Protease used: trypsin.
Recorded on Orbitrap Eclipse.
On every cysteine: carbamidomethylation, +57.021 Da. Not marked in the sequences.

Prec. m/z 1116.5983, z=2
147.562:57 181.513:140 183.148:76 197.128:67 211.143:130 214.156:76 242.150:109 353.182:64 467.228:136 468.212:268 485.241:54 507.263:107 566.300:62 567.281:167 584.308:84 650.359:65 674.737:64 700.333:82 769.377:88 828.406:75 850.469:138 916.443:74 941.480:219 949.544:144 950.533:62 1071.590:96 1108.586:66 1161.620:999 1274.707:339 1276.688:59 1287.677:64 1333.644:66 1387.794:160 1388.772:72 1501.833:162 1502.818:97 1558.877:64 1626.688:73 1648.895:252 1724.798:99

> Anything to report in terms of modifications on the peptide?
No modifications to list.

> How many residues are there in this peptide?
Length: 19 residues.

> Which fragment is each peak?
m/z 650.359: y5
m/z 850.469: y7 +SL
m/z 949.544: y8 +V
m/z 1161.620: y10 +PD
m/z 1274.707: y11 +L
m/z 1387.794: y12 +L
m/z 1501.833: y13 +N
m/z 1648.895: y14 +F
m/z 242.150: b2 +QL
m/z 485.241: b4 +QD
m/z 584.308: b5 +V
m/z 1071.590: b9
m/z 353.182: b3-NH3
m/z 467.228: b4-H2O
m/z 468.212: b4-NH3
m/z 566.300: b5-H2O
m/z 567.281: b5-NH3
m/z 828.406: b7-NH3
m/z 941.480: b8-NH3
m/z 214.156: a2
m/z 183.148: internal LP-CO
m/z 211.143: internal LP

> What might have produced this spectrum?
  QLQDVFNLLPDVSLQEFVK	near certain

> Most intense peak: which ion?
m/z 1161.620, ion y10, the last 10 residues (PDVSLQEFVK), charge 1+.

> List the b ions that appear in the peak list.
b2, b4, b5 and b9.